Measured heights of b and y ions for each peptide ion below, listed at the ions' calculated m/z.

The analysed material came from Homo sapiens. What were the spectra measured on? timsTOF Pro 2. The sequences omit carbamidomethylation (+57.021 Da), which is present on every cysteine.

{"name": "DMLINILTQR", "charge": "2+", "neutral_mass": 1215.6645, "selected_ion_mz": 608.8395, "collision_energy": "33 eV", "mz_array": [247.075,303.178,360.159,404.225,473.243,517.309,630.393,700.370,744.436,857.520,914.502,970.604,1101.645], "intensity_array": [100.0,19.1,43.6,42.0,19.1,23.6,57.8,41.6,88.3,53.5,33.5,24.0,11.7], "assignment": ["b2","y2","b3","y3","b4","y4","y5","b6","y6","y7","b8","y8","y9"]}

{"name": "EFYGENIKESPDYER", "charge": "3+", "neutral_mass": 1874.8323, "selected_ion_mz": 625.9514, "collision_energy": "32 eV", "mz_array": [340.156,512.241,679.305,718.836,766.337,800.368,1023.474], "intensity_array": [74.9,100.0,44.5,72.3,49.2,85.4,42.9], "assignment": ["y5++","y8++","y5","y12++","y6","y13++","y8"]}

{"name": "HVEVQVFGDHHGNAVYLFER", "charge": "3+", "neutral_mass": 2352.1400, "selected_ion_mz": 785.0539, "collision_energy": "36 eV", "mz_array": [603.307,671.836,839.441,1011.489,1059.014,1068.547], "intensity_array": [73.6,74.3,100.0,75.7,91.4,57.9], "assignment": ["y10++","y11++","b7","b9","y18++","y9"]}